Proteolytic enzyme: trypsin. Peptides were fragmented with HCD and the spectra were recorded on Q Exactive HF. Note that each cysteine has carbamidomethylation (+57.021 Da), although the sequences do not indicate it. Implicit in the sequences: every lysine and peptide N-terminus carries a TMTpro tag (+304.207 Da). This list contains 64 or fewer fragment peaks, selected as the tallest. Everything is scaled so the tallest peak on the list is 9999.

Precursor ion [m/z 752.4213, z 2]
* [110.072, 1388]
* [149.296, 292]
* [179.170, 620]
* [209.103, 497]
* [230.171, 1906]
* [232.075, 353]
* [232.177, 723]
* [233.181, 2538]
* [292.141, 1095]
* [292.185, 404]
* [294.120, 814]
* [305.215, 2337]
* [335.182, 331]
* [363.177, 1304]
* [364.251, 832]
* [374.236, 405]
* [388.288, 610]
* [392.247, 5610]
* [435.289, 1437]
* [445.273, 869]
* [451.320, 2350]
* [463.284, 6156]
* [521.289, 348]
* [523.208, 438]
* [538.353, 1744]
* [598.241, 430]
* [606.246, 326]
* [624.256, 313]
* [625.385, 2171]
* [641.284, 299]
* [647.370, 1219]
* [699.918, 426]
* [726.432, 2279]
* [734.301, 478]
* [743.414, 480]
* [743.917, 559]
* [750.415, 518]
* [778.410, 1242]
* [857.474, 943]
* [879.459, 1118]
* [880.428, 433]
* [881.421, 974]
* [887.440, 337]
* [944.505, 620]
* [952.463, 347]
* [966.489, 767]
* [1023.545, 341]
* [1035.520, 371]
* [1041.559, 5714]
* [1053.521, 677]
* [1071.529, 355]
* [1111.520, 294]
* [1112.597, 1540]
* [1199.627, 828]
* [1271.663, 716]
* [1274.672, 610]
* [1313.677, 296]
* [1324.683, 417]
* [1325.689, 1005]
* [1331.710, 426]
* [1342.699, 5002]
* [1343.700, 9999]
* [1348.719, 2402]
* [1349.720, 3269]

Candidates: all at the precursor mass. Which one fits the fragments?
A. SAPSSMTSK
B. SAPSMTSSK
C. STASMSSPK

Chosen: B (SAPSMTSSK).

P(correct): 99%
Peak identities:
- y1, 451.320
- y2, 538.353
- y3, 625.385
- y4, 726.432
- y5, 857.474
- y6, 944.505
- y7, 1041.559
- y8, 1112.597
- b1, 392.247
- b2, 463.284
- b4, 647.370
- b5, 778.410
- b6, 879.459
- b7, 966.489
- b8, 1053.521
- y7-H2O, 1023.545
- b2-H2O, 445.273
- b8-H2O, 1035.520
- a1, 364.251
- a2, 435.289
- a5, 750.415
- prec-H2O²⁺, 743.414
- intact tag, 305.215
- prec-H2O²⁺ M+1, 743.917